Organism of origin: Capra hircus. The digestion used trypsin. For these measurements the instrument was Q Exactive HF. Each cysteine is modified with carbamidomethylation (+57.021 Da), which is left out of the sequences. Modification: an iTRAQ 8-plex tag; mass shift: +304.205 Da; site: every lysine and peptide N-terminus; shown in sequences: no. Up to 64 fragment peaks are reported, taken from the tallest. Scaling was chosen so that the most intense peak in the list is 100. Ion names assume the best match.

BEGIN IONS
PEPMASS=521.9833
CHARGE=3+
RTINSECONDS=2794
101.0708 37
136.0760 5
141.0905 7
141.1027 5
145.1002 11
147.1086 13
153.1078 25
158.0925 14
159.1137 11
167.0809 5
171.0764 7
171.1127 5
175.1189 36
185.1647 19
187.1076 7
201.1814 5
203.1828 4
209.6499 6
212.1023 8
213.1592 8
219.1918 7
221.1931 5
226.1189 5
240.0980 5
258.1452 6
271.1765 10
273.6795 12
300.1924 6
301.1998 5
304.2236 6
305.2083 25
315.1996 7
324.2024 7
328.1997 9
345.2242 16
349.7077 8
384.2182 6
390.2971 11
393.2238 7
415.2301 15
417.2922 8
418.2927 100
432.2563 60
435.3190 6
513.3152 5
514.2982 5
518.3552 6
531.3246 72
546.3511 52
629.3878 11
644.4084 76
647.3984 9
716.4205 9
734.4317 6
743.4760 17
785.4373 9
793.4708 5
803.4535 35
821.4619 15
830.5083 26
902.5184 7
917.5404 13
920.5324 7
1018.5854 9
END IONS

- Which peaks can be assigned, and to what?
  - 175.1189: y(1)
- 345.2242: y(3)
- 432.2563: y(4)
- 531.3246: y(5)
- 644.4084: y(6)
- 743.4760: y(7)
- 830.5083: y(8)
- 917.5404: y(9)
- 1018.5854: y(10)
- 418.2927: b(1)
- 546.3511: b(2)
- 647.3984: b(3)
- 734.4317: b(4)
- 821.4619: b(5)
- 920.5324: b(6)
- 158.0925: y(1)-NH3
- 271.1765: y(2)-NH3
- 328.1997: y(3)-NH3
- 415.2301: y(4)-NH3
- 513.3152: y(5)-H2O
- 514.2982: y(5)-NH3
- 629.3878: b(3)-H2O
- 716.4205: b(4)-H2O
- 803.4535: b(5)-H2O
- 902.5184: b(6)-H2O
- 390.2971: a(1)
- 518.3552: a(2)
- 793.4708: a(5)
- 159.1137: int. SV-CO
- 171.1127: int. GL
- 185.1647: int. VL-CO
- 187.1076: int. SV
- 213.1592: int. VL
- 258.1452: int. SGL
- 300.1924: int. SVL
- 101.0708: imm. Q

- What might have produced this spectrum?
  {"LQTSSVLVSGLR": 0.99}